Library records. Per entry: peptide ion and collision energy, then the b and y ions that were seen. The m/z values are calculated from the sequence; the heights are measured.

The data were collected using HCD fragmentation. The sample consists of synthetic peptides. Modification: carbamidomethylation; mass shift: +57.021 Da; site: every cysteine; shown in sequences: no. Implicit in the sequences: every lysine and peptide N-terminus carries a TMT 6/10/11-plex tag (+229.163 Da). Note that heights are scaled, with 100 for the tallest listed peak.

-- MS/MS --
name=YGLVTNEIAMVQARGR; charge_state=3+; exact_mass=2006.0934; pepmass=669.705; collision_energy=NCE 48
# Peak m/z	RelativeIntensity (%)	annotation
175.119	19	y1
232.140	16	y2
343.706	2	y6 2+
388.242	4	y3
393.234	22	b1
409.227	3	y7 2+
444.745	4	y8 2+
450.255	56	b2
459.279	3	y4
501.287	5	y9 2+
563.339	100	b3
587.337	3	y5
662.407	41	b4
686.406	4	y6
722.888	1	y13 2+
763.455	17	b5
817.446	3	y7
877.498	15	b6
888.483	5	y8
1001.567	1	y9
1006.541	10	b7

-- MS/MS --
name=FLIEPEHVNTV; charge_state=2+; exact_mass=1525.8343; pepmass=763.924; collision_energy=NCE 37
# Peak m/z	RelativeIntensity (%)	annotation
110.071	100	imm(H)
219.134	3	y2
377.239	15	b1
490.323	27	b2
548.305	56	b7 2+
569.304	3	y5
597.840	7	b8 2+
603.407	29	b3
654.861	8	b9 2+
732.449	68	b4
795.400	2	y7
829.502	5	b5
958.545	67	b6
1095.604	4	b7

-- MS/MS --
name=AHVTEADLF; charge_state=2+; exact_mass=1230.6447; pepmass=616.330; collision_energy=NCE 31
# Peak m/z	RelativeIntensity (%)	annotation
166.086	5	y1
279.170	3	y2
301.207	1	b1
319.695	7	b4 2+
384.216	16	b5 2+
419.735	12	b6 2+
438.266	11	b2
477.248	100	b7 2+
533.790	3	b8 2+
537.335	15	b3
638.382	6	b4
767.425	6	b5
838.462	5	b6
953.489	31	b7
1066.573	2	b8

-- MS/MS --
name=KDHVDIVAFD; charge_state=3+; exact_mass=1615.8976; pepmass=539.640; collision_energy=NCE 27
# Peak m/z	RelativeIntensity (%)	annotation
134.045	10	y1
281.113	43	y2
351.731	3	b2 2+
352.150	4	y3
420.261	3	b3 2+
469.795	4	b4 2+
527.308	48	b5 2+
583.850	51	b6 2+
633.385	60	b7 2+
668.903	100	b8 2+
702.455	2	b2
742.437	3	b9 2+

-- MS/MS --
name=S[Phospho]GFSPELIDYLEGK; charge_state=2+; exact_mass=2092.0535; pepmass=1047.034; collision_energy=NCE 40
# Peak m/z	RelativeIntensity (%)	annotation
376.276	97	y1
397.169	26	b1
433.297	100	y2
562.340	60	y3
601.258	10	b3
675.424	34	y4
838.487	68	y5
914.386	6	b6
953.514	43	y6
1066.598	18	y7
1179.682	14	y8
1405.778	21	y10

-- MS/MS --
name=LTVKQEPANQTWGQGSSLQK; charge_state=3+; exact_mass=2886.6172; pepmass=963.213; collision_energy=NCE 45
# Peak m/z	RelativeIntensity (%)	annotation
343.254	68	b1
376.276	100	y1
444.302	77	b2
450.818	30	b4 2+
504.334	70	y2
514.847	37	b5 2+
543.370	44	b3
579.368	73	b6 2+
617.418	30	y3
627.895	28	b7 2+
663.413	23	b8 2+
704.450	32	y4
720.435	43	b9 2+
784.464	15	b10 2+
791.482	21	y5
834.988	3	b11 2+
848.504	45	y6
900.628	37	b4
976.562	9	y7
1028.687	31	b5
1033.584	38	y8
1157.729	32	b6
1219.663	10	y9
1320.711	5	y10
1325.819	4	b8
1439.862	6	b9

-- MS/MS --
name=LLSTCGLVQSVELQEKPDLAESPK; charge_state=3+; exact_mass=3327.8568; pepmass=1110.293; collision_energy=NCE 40
# Peak m/z	RelativeIntensity (%)	annotation
343.254	78	b1
376.276	41	y1
456.338	49	b2
473.328	100	y2
543.370	27	b3
560.361	38	y3
644.418	11	b4
689.403	13	y4
760.440	19	y5
804.449	14	b5
861.470	53	b6
873.524	28	y6
971.549	5	y13 2+
974.554	63	b7
1073.623	37	b8
1085.604	47	y8
1201.681	17	b9
1228.677	6	b18 2+
1288.713	10	b10
1442.862	8	y9

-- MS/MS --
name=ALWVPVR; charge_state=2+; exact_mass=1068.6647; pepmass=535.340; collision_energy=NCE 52
# Peak m/z	RelativeIntensity (%)	annotation
175.119	75	y1
274.187	3	y2
301.207	78	b1
371.240	25	y3
414.291	100	b2
470.309	6	y4
600.371	39	b3
656.388	3	y5
699.439	6	b4
769.472	2	y6

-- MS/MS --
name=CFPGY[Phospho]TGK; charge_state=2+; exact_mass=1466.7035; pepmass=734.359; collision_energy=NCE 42
# Peak m/z	RelativeIntensity (%)	annotation
376.276	20	y1
390.201	100	b1
433.297	20	y2
466.228	6	y6 2+
534.345	16	y3
537.269	36	b2
691.344	7	b4
834.396	7	y5
931.449	23	y6
934.373	4	b5
1035.421	1	b6
1078.517	4	y7

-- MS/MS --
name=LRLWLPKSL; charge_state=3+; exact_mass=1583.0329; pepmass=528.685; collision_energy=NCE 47
# Peak m/z	RelativeIntensity (%)	annotation
132.102	13	y1
219.134	12	y2
250.181	74	b2 2+
306.723	13	b3 2+
337.226	2	y4 2+
343.254	30	b1
399.763	35	b4 2+
456.305	18	b5 2+
499.355	21	b2
504.831	12	b6 2+
576.392	33	y3
612.439	12	b3
621.400	5	y8 2+
673.445	100	y4
786.529	10	y5
798.519	20	b4
911.603	14	b5
972.608	4	y6
1008.656	2	b6
1085.692	2	y7

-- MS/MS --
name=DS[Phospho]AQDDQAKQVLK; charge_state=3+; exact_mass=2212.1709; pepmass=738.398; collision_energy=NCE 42
# Peak m/z	RelativeIntensity (%)	annotation
345.197	100	b1
376.276	90	y1
489.360	53	y2
512.195	6	b2
537.376	11	y5 2+
572.895	9	y6 2+
588.428	27	y3
636.924	28	y7 2+
694.437	16	y8 2+
711.291	2	b4
716.487	21	y4
751.951	4	y9 2+
813.382	2	b10 2+
815.980	2	y10 2+
851.499	5	y11 2+
934.998	2	y12 2+
941.345	3	b6
1073.745	2	y5
1144.782	1	y6

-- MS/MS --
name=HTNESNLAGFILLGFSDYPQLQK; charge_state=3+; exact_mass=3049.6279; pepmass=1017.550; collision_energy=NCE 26
# Peak m/z	RelativeIntensity (%)	annotation
376.276	30	y1
421.768	20	y5 2+
504.334	10	y2
577.294	50	b9 2+
650.828	100	b10 2+
707.370	90	b11 2+
763.912	60	b12 2+
820.454	20	b13 2+
842.530	70	y5
848.965	30	b14 2+
1005.593	20	y6
1023.528	20	b17 2+
1096.558	10	b8
1120.620	20	y7
1207.652	20	y8
1354.720	10	y9
1411.742	20	y10
1413.732	10	b11

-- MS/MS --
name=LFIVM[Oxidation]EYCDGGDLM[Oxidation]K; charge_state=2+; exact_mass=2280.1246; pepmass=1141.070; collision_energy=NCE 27
# Peak m/z	RelativeIntensity (%)	annotation
343.254	55	b1
376.276	39	y1
490.323	65	b2
523.311	20	y2
603.407	75	b3
636.395	74	y3
702.475	73	b4
751.422	5	y4
808.444	8	y5
849.511	22	b5
865.465	100	y6
969.946	6	y14 2+
978.553	25	b6
980.492	17	y7
1301.647	7	b8
1303.586	19	y9
1416.674	31	b9
1432.629	10	y10
1579.664	9	y11
1645.744	10	b12
1678.732	5	y12